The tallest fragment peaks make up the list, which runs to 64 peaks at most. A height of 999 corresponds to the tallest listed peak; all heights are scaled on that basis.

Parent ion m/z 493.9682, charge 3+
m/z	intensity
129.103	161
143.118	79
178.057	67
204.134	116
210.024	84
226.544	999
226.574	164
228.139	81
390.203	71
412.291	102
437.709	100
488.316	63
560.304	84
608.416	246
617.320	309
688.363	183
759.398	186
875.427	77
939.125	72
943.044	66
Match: AVKIPVIAAGGIADGK
Estimated confidence: firm
Alternatives: nothing close
Modifications: none
Elemental formula: C67H118N18O19
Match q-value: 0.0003
Neutral mass: 1478.883 Da
Order not fixed by the main ion series: A1-I4, P5-V6, G11-D14, G15-K16
Interpreted peaks: 204.134 is y2 | 560.304 is y6 | 617.320 is y7 | 688.363 is y8 | 759.398 is y9 | 412.291 is b4 | 608.416 is b6 | 129.103 is y1-H2O | 143.118 is a2

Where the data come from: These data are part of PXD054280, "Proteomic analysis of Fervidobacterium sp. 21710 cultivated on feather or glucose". The study asks which enzymes the thermophilic anaerobic bacterium Fervidobacterium sp. 21710 uses to degrade chicken feather keratin. Cells were grown with feather or glucose as sole carbon source, and both the cellular proteome and the exoproteome were analysed by label-free shotgun proteomics and compared between feather and glucose cultures. Conditions of this sample: organism: Fervidobacterium sp; strain: DSM 21710; genome: CP126500. enzyme=trypsin. Data acquired on Orbitrap Exploris 480.